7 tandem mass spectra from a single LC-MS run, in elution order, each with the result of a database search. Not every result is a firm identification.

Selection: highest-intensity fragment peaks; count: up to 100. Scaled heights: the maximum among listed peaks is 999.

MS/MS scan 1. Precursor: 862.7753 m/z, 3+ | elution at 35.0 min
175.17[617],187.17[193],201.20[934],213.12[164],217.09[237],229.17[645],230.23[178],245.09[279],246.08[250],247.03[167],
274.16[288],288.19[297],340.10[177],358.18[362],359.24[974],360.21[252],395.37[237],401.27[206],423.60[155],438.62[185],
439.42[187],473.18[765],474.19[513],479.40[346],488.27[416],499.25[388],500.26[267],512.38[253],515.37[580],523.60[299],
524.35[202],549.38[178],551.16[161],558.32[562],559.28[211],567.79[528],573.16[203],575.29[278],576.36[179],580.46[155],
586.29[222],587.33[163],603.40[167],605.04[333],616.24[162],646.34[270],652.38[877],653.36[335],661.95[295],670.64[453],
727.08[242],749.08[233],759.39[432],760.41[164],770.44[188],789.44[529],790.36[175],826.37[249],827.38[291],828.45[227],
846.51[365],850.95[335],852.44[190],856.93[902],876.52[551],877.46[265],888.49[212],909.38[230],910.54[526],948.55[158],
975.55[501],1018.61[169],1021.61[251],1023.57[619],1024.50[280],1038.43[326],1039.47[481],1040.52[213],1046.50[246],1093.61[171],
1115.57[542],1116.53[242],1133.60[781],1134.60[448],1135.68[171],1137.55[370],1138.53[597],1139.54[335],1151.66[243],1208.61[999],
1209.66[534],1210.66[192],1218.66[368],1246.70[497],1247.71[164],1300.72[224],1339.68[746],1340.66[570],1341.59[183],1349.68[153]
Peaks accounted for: 175.17: y1 +R | 288.19: y2 +I | 401.27: y3 +I | 201.20: y3^2 | 515.37: y4 +N | 652.38: y5 +H | 789.44: y6 +H | 395.37: y6^2 | 876.52: y7 +S | 1023.57: y8 +F | 512.38: y8^2 | 1151.66: y9 +Q | 1208.61: y10 +G | 605.04: y10^2 | 1339.68: y11 +M | 670.64: y11^2 | 727.08: y12^2 +I | 770.44: y13^2 +S | 499.25: b4 | 646.34: b5 +F | 759.39: b6 +L | 846.51: b7 +S | 975.55: b8 +E | 488.27: b8^2 | 1046.50: b9 +A | 1133.60: b10 +S | 1246.70: b11 +I | 1115.57: b10-H2O | 1018.61: a9 | 653.36: y5+i | 760.41: b6+i | 790.36: y6+i | 877.46: y7+i | 1024.50: y8+i | 1134.60: b10+i | 1209.66: y10+i | 1247.71: b11+i | 1340.66: y11+i
Ranked matches:
- QRVDFLSEASIMGQFSHHNIIR picked at isotope +1 - 98%
Mods: none | Bond coverage: 18 of 21 | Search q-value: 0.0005 | Stretches of unproven order: Q1-D4

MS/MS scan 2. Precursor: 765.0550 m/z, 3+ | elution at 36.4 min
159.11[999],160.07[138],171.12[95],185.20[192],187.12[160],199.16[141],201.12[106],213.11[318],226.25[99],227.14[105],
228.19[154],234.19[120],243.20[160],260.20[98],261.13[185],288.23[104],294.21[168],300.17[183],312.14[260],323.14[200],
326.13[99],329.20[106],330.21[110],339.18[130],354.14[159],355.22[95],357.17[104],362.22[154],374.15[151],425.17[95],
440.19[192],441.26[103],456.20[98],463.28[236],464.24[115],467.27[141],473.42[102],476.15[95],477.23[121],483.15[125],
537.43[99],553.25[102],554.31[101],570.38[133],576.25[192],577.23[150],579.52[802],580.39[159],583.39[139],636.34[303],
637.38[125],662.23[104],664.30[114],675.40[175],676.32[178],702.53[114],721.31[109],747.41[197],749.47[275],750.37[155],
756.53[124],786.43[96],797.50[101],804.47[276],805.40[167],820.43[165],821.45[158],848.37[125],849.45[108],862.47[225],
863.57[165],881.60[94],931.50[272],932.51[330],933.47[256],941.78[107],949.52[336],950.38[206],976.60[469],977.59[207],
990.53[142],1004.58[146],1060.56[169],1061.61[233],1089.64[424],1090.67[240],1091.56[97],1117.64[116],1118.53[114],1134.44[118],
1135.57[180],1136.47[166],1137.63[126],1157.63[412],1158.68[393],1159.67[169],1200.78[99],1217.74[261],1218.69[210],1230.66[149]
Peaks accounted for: 261.13: y3 +GGK | 362.22: y4 +T | 463.28: y5 +T | 576.25: y6 +L | 675.40: y7 +V | 804.47: y8 +E | 932.51: y9 +Q | 1060.56: y11 +GA | 1157.63: y12 +P | 579.52: y12^2 | 323.14: b3 +GQH | 848.37: b7 | 949.52: b8 +T | 1135.57: b9 +W | 187.12: y2-NH3 | 243.20: y3-H2O | 786.43: y8-H2O | 976.60: y18-H2O^2 | 931.50: b8-H2O | 636.34: b11-H2O^2 | 820.43: a7 | 159.11: imm. W | 805.40: y8+i | 950.38: b8+i
Ranked matches:
- GQHPLEWTWPGAQEVLTTGGK picked at isotope +1 - 95%
Mods: none | Bond coverage: 12 of 20 | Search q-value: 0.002 | Stretches of unproven order: G1-H3, P4-W7, G11-A12, G19-K21

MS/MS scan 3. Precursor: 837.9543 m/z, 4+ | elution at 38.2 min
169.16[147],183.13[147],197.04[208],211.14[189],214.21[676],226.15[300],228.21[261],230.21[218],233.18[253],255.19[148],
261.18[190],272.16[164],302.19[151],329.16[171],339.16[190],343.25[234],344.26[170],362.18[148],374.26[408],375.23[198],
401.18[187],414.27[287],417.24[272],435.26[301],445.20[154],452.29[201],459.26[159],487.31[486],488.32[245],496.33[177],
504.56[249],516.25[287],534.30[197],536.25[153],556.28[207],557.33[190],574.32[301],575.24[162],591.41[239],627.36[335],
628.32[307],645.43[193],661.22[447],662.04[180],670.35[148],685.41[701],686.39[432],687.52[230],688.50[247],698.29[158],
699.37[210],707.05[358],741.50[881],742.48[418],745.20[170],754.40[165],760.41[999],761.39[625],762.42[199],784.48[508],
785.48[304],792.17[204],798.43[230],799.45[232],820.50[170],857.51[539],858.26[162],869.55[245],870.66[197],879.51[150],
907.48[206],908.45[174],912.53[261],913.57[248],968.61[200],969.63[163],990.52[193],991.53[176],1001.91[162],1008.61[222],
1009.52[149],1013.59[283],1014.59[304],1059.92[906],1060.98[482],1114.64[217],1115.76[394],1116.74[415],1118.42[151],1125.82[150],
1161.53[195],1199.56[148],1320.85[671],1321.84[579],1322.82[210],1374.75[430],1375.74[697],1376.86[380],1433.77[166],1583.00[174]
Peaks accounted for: 741.50: y7 | 869.55: y8 +K | 968.61: y9 +V | 1320.85: y13 | 661.22: y13^2 | 1583.00: y15 +YV | 792.17: y15^2 | 1059.92: y20^2 | 707.05: y20^3 | 857.51: y24^3 | 214.21: b2 +VN | 1014.59: b18^2 | 228.21: y2-H2O | 197.04: b2-NH3 | 414.27: b4-H2O | 858.26: b8-H2O | 742.48: y7+i | 1321.84: y13+i
Ranked matches:
- VNMSEDCPQILPSTHIYVPVGVVKPITLAAR picked at isotope +1 - 90%
Mods: none | Bond coverage: 8 of 30 | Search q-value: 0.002 | Stretches of unproven order: V1-N2, M3-C7, P8-L11, P12-I16, Y17-V18, P19-V22, P25-R31

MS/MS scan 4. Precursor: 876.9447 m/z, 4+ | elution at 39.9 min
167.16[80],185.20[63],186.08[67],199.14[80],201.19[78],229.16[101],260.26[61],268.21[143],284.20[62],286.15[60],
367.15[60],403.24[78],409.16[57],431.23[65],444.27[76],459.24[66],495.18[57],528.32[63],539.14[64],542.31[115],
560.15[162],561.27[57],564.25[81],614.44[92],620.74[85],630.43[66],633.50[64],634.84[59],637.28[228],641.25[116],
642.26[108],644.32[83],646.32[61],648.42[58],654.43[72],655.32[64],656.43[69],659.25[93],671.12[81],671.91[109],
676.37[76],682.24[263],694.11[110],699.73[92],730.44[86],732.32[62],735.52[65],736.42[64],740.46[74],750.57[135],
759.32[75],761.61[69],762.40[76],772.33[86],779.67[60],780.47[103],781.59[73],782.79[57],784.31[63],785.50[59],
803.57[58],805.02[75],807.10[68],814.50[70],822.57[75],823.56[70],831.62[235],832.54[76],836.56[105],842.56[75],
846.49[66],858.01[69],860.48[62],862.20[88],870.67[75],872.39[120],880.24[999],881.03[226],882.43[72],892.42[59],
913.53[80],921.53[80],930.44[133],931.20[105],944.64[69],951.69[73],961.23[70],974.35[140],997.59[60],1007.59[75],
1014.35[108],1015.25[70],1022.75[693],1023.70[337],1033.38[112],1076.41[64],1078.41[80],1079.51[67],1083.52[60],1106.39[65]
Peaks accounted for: 260.26: y2 +LK | 614.44: y5 +QLL | 814.50: y7 +SI | 913.53: y8 +V | 564.25: y10^2 +VD | 831.62: y15^2 | 880.24: y16^2 +P | 930.44: y17^2 +T | 620.74: y17^3 | 974.35: y18^2 +S | 1022.75: y19^2 +P | 682.24: y19^3 | 229.16: b2 +VE | 459.24: b4 +DD | 560.15: b5 +T | 659.25: b6 +V | 772.33: b7 +I | 1076.41: b10 +CNS | 542.31: b5-H2O | 641.25: b6-H2O | 201.19: a2 | 872.39: p-H2O^4 | 561.27: b5+i
Ranked matches:
- VEDDTVICNSPSSIPSTPPGQDHVDVSIQLLLK picked at isotope +1 - 95%
Mods: none | Bond coverage: 16 of 32 | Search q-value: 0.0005 | Stretches of unproven order: V1-E2, C8-S10, P11-I14, P19-H23, V24-D25, S27-I28, Q29-L31, L32-K33

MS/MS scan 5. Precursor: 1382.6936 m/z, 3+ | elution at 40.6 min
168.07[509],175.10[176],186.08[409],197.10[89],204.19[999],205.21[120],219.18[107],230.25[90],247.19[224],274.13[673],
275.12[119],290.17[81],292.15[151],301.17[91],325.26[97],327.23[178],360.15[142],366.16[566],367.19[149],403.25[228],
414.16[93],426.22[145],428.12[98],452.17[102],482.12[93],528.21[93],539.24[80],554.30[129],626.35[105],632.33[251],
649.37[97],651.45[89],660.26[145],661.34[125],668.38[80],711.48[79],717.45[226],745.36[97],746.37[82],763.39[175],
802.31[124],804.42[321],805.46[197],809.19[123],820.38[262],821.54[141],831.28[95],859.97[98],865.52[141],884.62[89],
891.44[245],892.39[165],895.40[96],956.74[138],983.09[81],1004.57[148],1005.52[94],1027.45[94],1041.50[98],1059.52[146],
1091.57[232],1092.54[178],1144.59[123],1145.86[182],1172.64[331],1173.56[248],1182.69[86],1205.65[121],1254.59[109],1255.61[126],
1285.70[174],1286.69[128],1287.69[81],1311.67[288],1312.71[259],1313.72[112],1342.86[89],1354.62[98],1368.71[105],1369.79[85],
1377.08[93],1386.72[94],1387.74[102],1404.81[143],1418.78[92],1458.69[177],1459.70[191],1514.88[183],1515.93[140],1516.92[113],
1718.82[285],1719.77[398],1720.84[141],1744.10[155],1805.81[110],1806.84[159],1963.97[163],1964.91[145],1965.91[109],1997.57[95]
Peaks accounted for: 175.10: y1 +R | 290.17: y2 +D | 403.25: y3 +L | 649.37: y5 +MD | 325.26: y5^2 | 763.39: y6 +N | 820.38: y7 +G | 891.44: y8 +A | 1004.57: y9 +I | 1091.57: y10 +S | 1254.59: y11 +Y | 1311.67: y12 +G | 1458.69: y13 +F | 1718.82: y15 +PY | 859.97: y15^2 | 1805.81: y16 +S | 1963.97: y18 +GT | 247.19: b2 +VF | 360.15: b3 +I | 660.26: b5 +YH | 717.45: b6 +G | 804.42: b7 +S | 1059.52: b10 +PTG | 1172.64: b11 +I | 1285.70: b12 +I | 1386.72: b13 +T | 1514.88: b14 +K | 1027.45: b19^2 | 745.36: y6-H2O | 1368.71: b13-H2O | 219.18: a2 | 805.46: b7+i | 821.54: y7+i | 892.39: y8+i | 1005.52: y9+i | 1092.54: y10+i | 1173.56: b11+i | 1286.69: b12+i | 1312.71: y12+i | 1369.79: b13-H2O+i | 1459.70: y13+i | 1515.93: b14+i | 1964.91: y18+i
Ranked matches:
- VFIYHGSPTGIITKPTQVLEGTSPYFGYSIAGNMDLDR picked at isotope +1 - 35%
- VFIYHGSPTGIITKPTQ[+0.9840]VLEGTSPYFGYSIAGNMDLDR - 35%

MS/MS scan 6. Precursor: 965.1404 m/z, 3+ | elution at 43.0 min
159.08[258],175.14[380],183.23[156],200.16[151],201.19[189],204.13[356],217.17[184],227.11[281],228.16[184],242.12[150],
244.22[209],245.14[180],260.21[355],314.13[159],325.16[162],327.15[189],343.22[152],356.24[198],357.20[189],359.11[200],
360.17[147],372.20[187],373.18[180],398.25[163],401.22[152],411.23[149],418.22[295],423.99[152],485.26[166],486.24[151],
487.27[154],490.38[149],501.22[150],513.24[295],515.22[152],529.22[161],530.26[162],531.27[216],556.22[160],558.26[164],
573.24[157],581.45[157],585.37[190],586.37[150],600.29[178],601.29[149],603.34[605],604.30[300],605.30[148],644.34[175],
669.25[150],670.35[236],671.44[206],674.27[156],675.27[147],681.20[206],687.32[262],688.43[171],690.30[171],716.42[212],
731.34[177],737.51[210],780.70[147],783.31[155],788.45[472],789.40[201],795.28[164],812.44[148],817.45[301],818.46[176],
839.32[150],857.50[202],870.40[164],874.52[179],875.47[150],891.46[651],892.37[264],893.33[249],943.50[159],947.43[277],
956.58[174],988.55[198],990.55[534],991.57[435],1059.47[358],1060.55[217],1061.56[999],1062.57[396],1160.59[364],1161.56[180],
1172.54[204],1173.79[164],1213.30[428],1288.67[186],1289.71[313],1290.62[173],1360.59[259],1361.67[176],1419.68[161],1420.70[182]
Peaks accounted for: 175.14: y1 +R | 418.22: y3 +GW | 531.27: y4 +I | 644.34: y5 +L | 731.34: y6 +S | 788.45: y7 +G | 891.46: y8 +C | 990.55: y9 +V | 1061.56: y10 +A | 1160.59: y11 +V | 1288.67: y12 +Q | 1419.68: y13 +M | 201.19: b2 +IS | 372.20: b4 +GN | 485.26: b5 +L | 600.29: b6 +D | 687.32: b7 +S | 1289.71: b13 | 1360.59: b14 +A | 737.51: b15^2 +I | 343.22: y2-H2O | 401.22: y3-NH3 | 670.35: b7-NH3 | 159.08: imm. W | 789.40: y7+i | 892.37: y8+i | 1062.57: y10+i | 1161.56: y11+i | 1290.62: b13+i | 1361.67: b14+i
Ranked matches:
- ISGNLDSPEGGFDAIMQVAVCGSLIGWR picked at isotope +1 - 98%
Mods: none | Bond coverage: 19 of 27 | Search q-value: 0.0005 | Stretches of unproven order: I1-S2, G3-N4, P8-D13, G26-W27

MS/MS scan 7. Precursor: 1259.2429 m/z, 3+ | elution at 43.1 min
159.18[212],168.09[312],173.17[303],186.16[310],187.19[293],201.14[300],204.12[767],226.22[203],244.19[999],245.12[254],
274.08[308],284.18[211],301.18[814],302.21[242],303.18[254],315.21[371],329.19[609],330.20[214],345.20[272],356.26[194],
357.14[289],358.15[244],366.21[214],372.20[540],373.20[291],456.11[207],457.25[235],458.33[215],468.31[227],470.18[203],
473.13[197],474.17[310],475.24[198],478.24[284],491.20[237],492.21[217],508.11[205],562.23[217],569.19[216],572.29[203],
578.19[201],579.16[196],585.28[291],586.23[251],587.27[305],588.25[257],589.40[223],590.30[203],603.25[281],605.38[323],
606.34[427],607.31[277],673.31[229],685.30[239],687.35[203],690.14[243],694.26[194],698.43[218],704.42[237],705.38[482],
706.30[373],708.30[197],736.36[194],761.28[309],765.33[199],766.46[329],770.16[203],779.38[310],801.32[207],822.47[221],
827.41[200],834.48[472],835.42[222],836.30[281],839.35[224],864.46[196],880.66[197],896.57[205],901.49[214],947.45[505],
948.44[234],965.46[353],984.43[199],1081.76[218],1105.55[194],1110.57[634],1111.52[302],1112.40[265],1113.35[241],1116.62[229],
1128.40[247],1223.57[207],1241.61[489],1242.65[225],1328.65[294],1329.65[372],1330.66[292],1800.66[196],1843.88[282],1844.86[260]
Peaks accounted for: 244.19: y2 +PK | 315.21: y3 +A | 478.24: y4 +Y | 606.34: y5 +Q | 705.38: y6 +V | 834.48: y7 +E | 947.45: y8 +L | 1110.57: y9 +Y | 1328.65: y11 +SM | 1843.88: y16 | 201.14: b2 +SI | 329.19: b3 +Q | 708.30: b6 +YTD | 779.38: b7 +A | 836.30: b8 +G | 965.46: b9 +E | 1128.40: b10 +Y | 1116.62: b21^2 | 226.22: y2-H2O | 687.35: y6-H2O | 173.17: a2 | 301.18: a3 | 1223.57: b11-H2O or y10-H2O | 1241.61: y10 or b11 | 835.42: y7+i | 1111.52: y9+i | 1844.86: y16+i
Ranked matches:
- SIQYTDAGEYICTASNTIGQDSQSMYLEVQYAPK picked at isotope +1 - 85%
- SIQYTDAGEYICTASN[+0.9840]TIGQDSQSMYLEVQYAPK - 5%
A deamidated peptide is hard to tell from a heavier isotope of the unmodified one.
Mods: none | Bond coverage: 18 of 33 | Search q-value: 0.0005 | Stretches of unproven order: S1-I2, Y4-D6, I11-I18, G19-D21, S22-Q23, S24-M25, P33-K34

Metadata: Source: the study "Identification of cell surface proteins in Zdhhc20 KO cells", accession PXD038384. Material from Mus musculus was analysed. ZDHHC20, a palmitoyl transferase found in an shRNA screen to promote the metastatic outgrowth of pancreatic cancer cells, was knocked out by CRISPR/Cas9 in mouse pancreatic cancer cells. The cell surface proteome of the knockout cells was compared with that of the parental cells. Cell surface proteins biotinylated with Sulfo-NHS-SS-biotin and enriched, then digested; about 1 µg loaded on Evotips and separated on an Evosep One (15 cm column, 44 min) coupled to an Orbitrap Fusion Lumos, positive mode, with ion trap CID MS2. Conditions of this sample: material: pancreatic cancer cells; genotype: wild type (parental); extract: cell surface biotinylation enrichment. Digestion enzyme: trypsin. Note that the data were acquired on Orbitrap Fusion Lumos with HCD fragmentation. Fragments were measured at unit resolution, so match them within 0.5 m/z.